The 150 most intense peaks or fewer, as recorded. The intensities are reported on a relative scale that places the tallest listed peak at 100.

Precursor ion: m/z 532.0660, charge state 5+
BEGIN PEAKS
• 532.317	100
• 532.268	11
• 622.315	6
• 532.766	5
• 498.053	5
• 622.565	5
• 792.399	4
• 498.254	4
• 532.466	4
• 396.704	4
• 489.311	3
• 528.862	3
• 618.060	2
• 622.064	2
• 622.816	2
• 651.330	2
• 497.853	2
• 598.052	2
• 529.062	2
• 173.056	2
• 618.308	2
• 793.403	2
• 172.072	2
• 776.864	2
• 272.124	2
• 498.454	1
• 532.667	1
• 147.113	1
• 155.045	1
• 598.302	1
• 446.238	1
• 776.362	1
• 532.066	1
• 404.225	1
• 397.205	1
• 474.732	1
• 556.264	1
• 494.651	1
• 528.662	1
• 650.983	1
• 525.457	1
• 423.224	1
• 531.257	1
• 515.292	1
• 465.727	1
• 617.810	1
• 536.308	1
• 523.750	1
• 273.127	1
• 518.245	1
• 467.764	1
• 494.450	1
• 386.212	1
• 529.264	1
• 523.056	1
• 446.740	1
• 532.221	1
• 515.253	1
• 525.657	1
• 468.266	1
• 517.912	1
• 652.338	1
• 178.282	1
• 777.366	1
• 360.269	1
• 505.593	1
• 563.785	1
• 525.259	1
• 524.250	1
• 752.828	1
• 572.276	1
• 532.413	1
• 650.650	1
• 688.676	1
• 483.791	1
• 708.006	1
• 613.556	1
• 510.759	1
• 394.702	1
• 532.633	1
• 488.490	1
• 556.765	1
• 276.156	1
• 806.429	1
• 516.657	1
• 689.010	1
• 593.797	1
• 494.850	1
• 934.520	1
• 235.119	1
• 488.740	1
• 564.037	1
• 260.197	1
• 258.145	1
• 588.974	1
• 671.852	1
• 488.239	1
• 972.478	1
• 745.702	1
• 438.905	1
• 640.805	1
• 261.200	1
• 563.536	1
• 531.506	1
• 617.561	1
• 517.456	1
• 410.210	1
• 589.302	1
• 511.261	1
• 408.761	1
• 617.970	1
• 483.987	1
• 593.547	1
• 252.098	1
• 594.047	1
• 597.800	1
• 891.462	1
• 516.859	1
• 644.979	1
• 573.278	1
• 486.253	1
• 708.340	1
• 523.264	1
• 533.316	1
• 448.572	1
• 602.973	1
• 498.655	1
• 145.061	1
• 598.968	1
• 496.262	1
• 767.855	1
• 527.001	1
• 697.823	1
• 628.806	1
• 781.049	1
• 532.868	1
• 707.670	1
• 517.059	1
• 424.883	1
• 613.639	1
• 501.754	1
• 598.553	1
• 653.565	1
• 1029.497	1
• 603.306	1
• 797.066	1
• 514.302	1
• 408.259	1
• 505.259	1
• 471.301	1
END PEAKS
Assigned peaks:
147.113  y1+
155.045  b2-NH3+
172.072  b2+
252.098  b3-NH3+
258.145  y2-H2O+
276.156  y2+
394.702  y6++
423.224  y3+
497.853  y22^5
498.053  y22^5 13C
498.254  y22^5 13C2
498.454  y22^5 13C3
505.259  b14+++
515.253  y9++
517.912  y14+++
518.245  y14+++ 13C
528.662  parent-NH3^5
528.862  parent-NH3^5 13C
529.062  parent-NH3^5 13C2
529.264  parent-NH3^5 13C3
532.066  parent^5
536.308  y4+
572.276  y10++
598.302  y16+++
640.805  y11++
651.330  y5+
652.338  y5+ 13C
707.670  b20+++
708.006  b20+++ 13C
708.340  b20+++ 13C2
767.855  y14-NH3++
776.362  y14++
776.864  y14++ 13C
777.366  y14++ 13C2
972.478  y8+
1029.497  y9+
Sequences that fit:
* GNPHTRNSIKPSSHNGPSHDIFEK 99%
Mods: none
Chemical formula: C113H174N38O37
Mass error: +1.3 ppm
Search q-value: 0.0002
Taxon: Homo sapiens
Measured neutral mass: 2655.294 Da

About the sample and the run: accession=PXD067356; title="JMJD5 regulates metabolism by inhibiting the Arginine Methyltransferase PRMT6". Species in the dataset: Homo sapiens and Mus musculus. Protease: trypsin. Mass spectrometer Orbitrap Fusion Lumos, fragmentation HCD.